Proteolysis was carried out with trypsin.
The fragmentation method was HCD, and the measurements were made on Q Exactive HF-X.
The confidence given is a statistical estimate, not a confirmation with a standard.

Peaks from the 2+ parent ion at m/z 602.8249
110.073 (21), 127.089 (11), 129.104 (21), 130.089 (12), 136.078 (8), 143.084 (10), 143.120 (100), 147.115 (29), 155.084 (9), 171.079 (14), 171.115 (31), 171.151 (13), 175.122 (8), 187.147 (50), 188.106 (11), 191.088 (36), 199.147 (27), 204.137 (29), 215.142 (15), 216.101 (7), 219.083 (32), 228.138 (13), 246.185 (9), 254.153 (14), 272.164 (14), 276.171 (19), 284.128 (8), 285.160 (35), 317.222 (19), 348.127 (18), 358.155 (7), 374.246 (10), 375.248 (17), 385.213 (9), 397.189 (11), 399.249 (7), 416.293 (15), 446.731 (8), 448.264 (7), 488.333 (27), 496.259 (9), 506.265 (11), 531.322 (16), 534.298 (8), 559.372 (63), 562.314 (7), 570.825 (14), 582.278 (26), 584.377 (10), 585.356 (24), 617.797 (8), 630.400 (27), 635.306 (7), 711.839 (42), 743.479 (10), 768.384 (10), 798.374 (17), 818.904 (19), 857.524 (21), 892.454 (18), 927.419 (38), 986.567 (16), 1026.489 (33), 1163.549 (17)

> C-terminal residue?
Lysine, i.e. K.

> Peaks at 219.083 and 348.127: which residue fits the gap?
The match is glutamate (E): gap 129.044, residue mass 129.043.

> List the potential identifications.
1. M[+15.9949]AENIVDVAVK	very strong, 99%

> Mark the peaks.
y(1) at 147.115; y(2) at 246.185; y(3) at 317.222; y(4) at 416.293; y(5) at 531.322; y(7) at 743.479; y(8) at 857.524; y(9) at 986.567; b(2) at 219.083; b(3) at 348.127; y(1)-H2O at 129.104; y(1)-NH3 at 130.089; b(2)-CH4SO at 155.084; b(3)-CH4SO at 284.128; a(2) at 191.088; p-CH4SO++ at 570.825
Likely interfering peptide: GITISTAHVEYETETR [z=3] - b(2) at 171.115; y(1) at 175.122; b(3) at 272.164; y(2) at 276.171; y(4) at 506.265; y(5) at 635.306; y(6) at 798.374; y(7) at 927.419; y(8) at 1026.489; y(9) at 1163.549